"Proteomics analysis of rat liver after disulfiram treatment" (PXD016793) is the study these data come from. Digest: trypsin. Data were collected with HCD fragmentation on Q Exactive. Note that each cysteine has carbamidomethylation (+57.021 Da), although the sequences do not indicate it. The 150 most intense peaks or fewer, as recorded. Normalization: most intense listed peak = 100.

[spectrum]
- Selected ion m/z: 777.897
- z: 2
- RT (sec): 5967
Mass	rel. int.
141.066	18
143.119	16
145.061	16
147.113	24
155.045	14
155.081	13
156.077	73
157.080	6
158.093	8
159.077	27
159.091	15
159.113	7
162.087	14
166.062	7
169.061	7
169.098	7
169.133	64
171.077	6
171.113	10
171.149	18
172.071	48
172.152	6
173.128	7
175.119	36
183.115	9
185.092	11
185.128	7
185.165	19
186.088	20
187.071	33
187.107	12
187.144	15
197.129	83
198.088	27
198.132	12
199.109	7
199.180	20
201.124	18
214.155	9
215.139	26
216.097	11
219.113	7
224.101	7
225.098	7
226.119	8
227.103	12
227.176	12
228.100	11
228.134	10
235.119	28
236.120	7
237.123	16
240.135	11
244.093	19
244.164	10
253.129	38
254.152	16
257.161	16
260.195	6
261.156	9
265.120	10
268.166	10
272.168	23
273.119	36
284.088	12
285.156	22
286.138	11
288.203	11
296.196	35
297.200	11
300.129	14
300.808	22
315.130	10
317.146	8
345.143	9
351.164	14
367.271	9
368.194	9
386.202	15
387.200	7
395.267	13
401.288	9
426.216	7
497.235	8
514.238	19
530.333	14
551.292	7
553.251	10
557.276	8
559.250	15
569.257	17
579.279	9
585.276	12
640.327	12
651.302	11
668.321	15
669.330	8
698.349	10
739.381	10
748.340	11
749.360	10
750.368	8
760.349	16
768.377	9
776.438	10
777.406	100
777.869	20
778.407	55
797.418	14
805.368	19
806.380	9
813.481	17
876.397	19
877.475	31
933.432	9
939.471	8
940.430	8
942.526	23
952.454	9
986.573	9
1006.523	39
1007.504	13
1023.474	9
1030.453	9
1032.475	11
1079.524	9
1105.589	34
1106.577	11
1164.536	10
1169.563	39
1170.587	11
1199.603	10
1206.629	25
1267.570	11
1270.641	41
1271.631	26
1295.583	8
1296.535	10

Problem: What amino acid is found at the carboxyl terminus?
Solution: That is arginine (R).

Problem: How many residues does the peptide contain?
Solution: 13 residues.

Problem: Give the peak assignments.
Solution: 175.12 [y1 +R] | 288.20 [y2 +L] | 401.29 [y3 +I] | 530.33 [y4 +E] | 877.48 [y7 +TM(ox)V] | 1006.52 [y8 +E] | 1270.64 [y10 +TY] | 172.07 [b2 +GN] | 285.16 [b3 +I] | 386.20 [b4 +T] | 1267.57 [b11] | 158.09 [y1-NH3] | 813.48 [y7-CH4SO] | 942.53 [y8-CH4SO] | 1105.59 [y9-CH4SO] | 1206.63 [y10-CH4SO] | 155.05 [b2-NH3] | 368.19 [b4-H2O] | 257.16 [a3]

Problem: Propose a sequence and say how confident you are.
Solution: GNITYETM(ox)VEILR
Match probability: 0.99
Close rivals: n/a

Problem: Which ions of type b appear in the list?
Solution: b2, b3, b4 and b11.

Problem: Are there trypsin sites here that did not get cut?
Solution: No.

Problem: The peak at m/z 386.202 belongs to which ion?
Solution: Ion b4 is the peak at m/z 386.202: the first 4 residues (GNIT), charge 1+.